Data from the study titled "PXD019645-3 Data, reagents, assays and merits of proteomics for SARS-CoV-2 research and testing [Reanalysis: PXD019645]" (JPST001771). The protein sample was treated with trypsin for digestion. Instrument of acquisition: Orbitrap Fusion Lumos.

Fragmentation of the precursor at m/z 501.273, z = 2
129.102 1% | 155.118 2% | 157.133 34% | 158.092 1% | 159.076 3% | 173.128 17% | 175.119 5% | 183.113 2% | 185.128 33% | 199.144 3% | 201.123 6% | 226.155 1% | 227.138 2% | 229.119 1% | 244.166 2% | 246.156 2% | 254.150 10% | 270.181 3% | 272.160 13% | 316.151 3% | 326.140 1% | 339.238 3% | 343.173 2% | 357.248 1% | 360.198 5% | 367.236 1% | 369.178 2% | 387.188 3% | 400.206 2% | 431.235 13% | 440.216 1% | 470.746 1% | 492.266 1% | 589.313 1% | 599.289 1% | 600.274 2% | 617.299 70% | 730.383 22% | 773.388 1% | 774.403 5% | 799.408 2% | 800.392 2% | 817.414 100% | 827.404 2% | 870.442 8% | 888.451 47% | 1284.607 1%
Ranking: {"IASLDAANAR": "confident, 99%"}
PTMs: none; Intensity explained: 93%; Bonds covered: 8 of 9; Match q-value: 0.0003; Observed mass: 1000.531 Da; Order not shown by the fragments: D5-A6
Annotated peaks: 157.133 is a2, 158.092 is y1-NH3, 159.076 is AS internal, 173.128 is SL-CO internal, 175.119 is y1, 183.113 is SL-H2O internal, 185.128 is b2, 201.123 is SL internal, 229.119 is LD internal, 244.166 is a3, 246.156 is y2, 254.150 is b3-H2O, 272.160 is b3, 316.151 is SLD internal, 343.173 is y3-NH3, 360.198 is y3, 367.236 is b4-H2O, 387.188 is ASLD internal, 400.206 is y8-H2O++, 431.235 is y4, 492.266 is precursor-H2O++, 599.289 is y6-H2O, 600.274 is y6-NH3, 617.299 is y6, 730.383 is y7, 799.408 is y8-H2O, 800.392 is y8-NH3, 817.414 is y8, 870.442 is y9-H2O, 888.451 is y9